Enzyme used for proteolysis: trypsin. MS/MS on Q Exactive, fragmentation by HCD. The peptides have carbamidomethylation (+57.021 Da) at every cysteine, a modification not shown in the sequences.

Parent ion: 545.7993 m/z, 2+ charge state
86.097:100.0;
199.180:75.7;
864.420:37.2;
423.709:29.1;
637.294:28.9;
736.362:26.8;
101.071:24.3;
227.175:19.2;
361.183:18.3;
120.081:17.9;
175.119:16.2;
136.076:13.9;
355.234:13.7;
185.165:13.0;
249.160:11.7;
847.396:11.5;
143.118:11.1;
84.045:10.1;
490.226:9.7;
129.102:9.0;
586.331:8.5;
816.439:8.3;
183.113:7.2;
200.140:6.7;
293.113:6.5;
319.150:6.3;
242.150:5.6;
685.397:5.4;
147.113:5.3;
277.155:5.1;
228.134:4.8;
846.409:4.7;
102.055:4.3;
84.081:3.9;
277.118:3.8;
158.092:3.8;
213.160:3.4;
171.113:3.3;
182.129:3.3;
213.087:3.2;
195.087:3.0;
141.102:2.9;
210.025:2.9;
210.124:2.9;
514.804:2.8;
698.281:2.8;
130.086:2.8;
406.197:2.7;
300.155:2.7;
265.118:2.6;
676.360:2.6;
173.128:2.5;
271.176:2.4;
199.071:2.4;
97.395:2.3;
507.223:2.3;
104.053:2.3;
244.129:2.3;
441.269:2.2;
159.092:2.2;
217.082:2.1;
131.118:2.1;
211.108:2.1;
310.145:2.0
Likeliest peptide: LIQVFEGER (0.99)
Elemental formula: C49H79N13O15; Calculated mass: 1089.5819 Da; Precursor error: +2.0 ppm; Matched intensity: 73%; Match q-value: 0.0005; Termini: one end was not made by the enzyme; Residues whose order the peaks leave open: G7-E8
Explained peaks:
86.097:100.0 [Imm-L/I];
199.180:75.7 [a2];
864.420:37.2 [y7];
423.709:29.1 [y7-H2O++];
637.294:28.9 [y5];
736.362:26.8 [y6];
101.071:24.3 [Imm-Q];
227.175:19.2 [b2];
361.183:18.3 [y3];
120.081:17.9 [Imm-F];
175.119:16.2 [y1];
136.076:13.9 [none];
355.234:13.7 [b3];
185.165:13.0 [none];
249.160:11.7 [none];
847.396:11.5 [y7-NH3];
143.118:11.1 [none];
84.045:10.1 [Imm-E-H2O];
490.226:9.7 [y4];
129.102:9.0 [none];
586.331:8.5 [none];
816.439:8.3 [none];
183.113:7.2 [none];
200.140:6.7 [int QV-CO];
293.113:6.5 [none];
319.150:6.3 [y5++];
242.150:5.6 [int IQ];
685.397:5.4 [none];
147.113:5.3 [none];
277.155:5.1 [none];
228.134:4.8 [int QV];
846.409:4.7 [y7-H2O];
102.055:4.3 [Imm-E];
84.081:3.9 [none];
277.118:3.8 [int FE];
158.092:3.8 [y1-NH3];
213.160:3.4 [none];
171.113:3.3 [none];
182.129:3.3 [none];
213.087:3.2 [none];
195.087:3.0 [none];
141.102:2.9 [none];
210.025:2.9 [none];
210.124:2.9 [none];
514.804:2.8 [none];
698.281:2.8 [none];
130.086:2.8 [none];
406.197:2.7 [none];
300.155:2.7 [none];
265.118:2.6 [none];
676.360:2.6 [none];
173.128:2.5 [none];
271.176:2.4 [none];
199.071:2.4 [none];
97.395:2.3 [none];
507.223:2.3 [none];
104.053:2.3 [none];
244.129:2.3 [none];
441.269:2.2 [none];
159.092:2.2 [none];
217.082:2.1 [none];
131.118:2.1 [none];
211.108:2.1 [none];
310.145:2.0 [y5-H2O++]